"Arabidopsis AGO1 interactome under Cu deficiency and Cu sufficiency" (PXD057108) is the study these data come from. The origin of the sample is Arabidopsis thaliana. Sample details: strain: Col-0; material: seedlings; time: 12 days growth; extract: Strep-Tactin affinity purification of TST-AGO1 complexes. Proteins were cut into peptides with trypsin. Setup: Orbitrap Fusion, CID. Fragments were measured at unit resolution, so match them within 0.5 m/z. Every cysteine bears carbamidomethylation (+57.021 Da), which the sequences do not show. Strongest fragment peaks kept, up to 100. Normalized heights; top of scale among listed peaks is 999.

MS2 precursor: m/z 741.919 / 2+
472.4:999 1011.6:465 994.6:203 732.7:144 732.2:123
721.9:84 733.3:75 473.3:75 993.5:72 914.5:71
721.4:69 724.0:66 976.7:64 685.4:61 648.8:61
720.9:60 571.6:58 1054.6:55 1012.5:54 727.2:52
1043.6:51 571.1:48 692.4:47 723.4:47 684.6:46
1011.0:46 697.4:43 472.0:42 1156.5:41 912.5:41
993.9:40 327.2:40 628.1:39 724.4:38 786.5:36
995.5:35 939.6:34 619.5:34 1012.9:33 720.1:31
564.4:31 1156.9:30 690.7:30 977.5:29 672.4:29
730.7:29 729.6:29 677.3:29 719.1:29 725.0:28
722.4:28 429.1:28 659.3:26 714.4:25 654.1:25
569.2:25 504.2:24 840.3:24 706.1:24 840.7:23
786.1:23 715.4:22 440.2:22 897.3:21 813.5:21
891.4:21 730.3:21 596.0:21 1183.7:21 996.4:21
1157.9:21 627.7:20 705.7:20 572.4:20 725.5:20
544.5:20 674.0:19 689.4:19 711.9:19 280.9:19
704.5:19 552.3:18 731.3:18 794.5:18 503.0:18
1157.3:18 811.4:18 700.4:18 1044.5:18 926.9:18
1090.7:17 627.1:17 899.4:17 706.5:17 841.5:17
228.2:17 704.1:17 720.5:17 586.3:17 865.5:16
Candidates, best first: {"LNVLEQNTVPSLR": 0.99}
Mods: none
Molecular formula: C64H111N19O21
Theoretical neutral mass: 1481.8202 Da
Explained intensity: 48%
Measured neutral mass: 1481.823 Da
Order taken from the database: L1-V3, P10-R13
Fragment assignments: 327.2 b3, 440.2 b4, 472.4 y4, 473.3 y4 13C, 672.4 y6, 697.4 b6, 732.7 parent-H2O(2+), 786.5 y7, 811.4 b7, 912.5 b8, 914.5 y8, 993.5 b9-H2O, 994.6 b9-NH3, 995.5 b9-NH3 13C, 1011.6 b9, 1012.5 b9 13C, 1043.6 y9, 1044.5 y9 13C